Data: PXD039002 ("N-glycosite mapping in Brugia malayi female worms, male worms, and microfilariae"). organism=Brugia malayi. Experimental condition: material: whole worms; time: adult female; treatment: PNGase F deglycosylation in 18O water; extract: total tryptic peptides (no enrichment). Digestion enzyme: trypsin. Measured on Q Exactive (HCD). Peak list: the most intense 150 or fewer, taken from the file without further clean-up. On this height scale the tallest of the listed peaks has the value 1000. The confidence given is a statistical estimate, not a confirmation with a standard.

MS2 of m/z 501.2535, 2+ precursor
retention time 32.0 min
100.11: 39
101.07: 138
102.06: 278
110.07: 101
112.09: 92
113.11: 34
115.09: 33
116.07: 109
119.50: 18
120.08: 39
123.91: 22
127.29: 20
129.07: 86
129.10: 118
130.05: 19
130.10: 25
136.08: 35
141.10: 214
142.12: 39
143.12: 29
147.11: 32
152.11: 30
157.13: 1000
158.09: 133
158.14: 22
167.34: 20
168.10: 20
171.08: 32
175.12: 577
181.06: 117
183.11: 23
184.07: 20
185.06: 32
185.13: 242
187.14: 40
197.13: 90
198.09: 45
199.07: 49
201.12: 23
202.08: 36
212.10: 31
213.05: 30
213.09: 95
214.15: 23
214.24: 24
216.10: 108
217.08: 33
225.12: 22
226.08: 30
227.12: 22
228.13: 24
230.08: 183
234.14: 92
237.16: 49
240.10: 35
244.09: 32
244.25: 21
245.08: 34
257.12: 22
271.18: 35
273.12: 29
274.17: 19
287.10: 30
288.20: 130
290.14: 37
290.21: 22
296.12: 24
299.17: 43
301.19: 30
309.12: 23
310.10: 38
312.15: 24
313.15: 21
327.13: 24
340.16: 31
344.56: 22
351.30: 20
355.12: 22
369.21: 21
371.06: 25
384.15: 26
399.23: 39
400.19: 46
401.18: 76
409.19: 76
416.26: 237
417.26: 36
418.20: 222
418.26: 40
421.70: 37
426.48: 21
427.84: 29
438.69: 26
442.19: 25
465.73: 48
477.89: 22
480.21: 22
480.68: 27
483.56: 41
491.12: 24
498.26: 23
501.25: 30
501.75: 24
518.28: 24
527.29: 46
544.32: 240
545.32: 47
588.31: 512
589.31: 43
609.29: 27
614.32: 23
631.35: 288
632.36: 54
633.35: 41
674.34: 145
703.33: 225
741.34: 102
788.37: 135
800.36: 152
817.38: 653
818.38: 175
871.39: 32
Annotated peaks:
157.13 a2
817.38 y7
175.12 y1
588.31 y5
185.13 b2
703.33 y6
418.20 y3
230.08 internal-ND
818.38 y7 13C
800.36 y7-NH3
101.07 immonium Q
158.09 y1-NH3
216.10 internal-QD-CO
112.09 immonium R-NH3
409.19 y7 2+
401.18 y3-NH3
465.73 y8 2+
400.19 y3-H2O
589.31 y5 13C
299.17 b3
290.14 y2
202.08 internal-ND-CO
271.18 a3
244.09 internal-QD
501.25 p 2+
287.10 internal-NDG
273.12 y2-NH3
501.75 p 2+ 13C
228.13 internal-LN
158.14 a2 13C
Best hit: ALNDGIQDR
Estimated confidence: secure
Chemical formula: C40H68N14O16
Precursor error: -1.3 ppm
Backbone bonds with an ion: 7 of 8
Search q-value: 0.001